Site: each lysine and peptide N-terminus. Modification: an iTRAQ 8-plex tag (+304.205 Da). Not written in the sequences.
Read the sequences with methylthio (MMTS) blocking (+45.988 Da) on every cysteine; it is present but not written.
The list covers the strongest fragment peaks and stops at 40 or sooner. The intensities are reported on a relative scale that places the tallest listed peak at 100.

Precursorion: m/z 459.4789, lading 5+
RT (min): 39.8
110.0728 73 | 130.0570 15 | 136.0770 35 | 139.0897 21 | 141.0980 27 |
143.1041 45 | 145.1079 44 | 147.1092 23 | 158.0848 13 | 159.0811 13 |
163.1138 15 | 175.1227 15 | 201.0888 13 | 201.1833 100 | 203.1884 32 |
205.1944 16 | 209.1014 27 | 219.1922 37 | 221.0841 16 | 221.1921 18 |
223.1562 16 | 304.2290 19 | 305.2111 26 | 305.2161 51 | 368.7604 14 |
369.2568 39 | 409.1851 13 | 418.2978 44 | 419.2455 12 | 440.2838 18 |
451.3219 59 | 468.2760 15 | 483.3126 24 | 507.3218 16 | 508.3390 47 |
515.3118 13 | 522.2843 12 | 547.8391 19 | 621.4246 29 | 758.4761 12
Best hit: KLDEAVAEAHLGK
Confidence: 0.99
Close rivals: -
Modified residues: only the fixed ones; Monoisotopic mass: 2292.3570 Da; Matched intensity: 32%; From protein: Adenosylhomocysteinase (AHCY, P23526); Position in protein: 389-401; Species: Homo sapiens; Residues whose order the peaks leave open: L2-D3, A5-V6, A7-A9
Peak annotations:
110.0728 73 <immonium H> | 130.0570 15 <?> | 136.0770 35 <?> | 139.0897 21 <?> | 141.0980 27 <?> |
143.1041 45 <?> | 145.1079 44 <?> | 147.1092 23 <?> | 158.0848 13 <?> | 159.0811 13 <?> |
163.1138 15 <?> | 175.1227 15 <?> | 201.0888 13 <?> | 201.1833 100 <?> | 203.1884 32 <?> |
205.1944 16 <?> | 209.1014 27 <?> | 219.1922 37 <?> | 221.0841 16 <?> | 221.1921 18 <?> |
223.1562 16 <?> | 304.2290 19 <?> | 305.2111 26 <tag ion> | 305.2161 51 <?> | 368.7604 14 <?> |
369.2568 39 <b1²⁺> | 409.1851 13 <internal AEAH> | 418.2978 44 <?> | 419.2455 12 <?> | 440.2838 18 <?> |
451.3219 59 <y1> | 468.2760 15 <?> | 483.3126 24 <b3²⁺> | 507.3218 16 <?> | 508.3390 47 <y2> |
515.3118 13 <y7²⁺> | 522.2843 12 <?> | 547.8391 19 <b4²⁺> | 621.4246 29 <y3> | 758.4761 12 <y4>

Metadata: Sampled organism(s): Homo sapiens. Sample details: strain: Calu-3; material: cells. Digestion was done with trypsin. The measurements were made on TripleTOF 5600.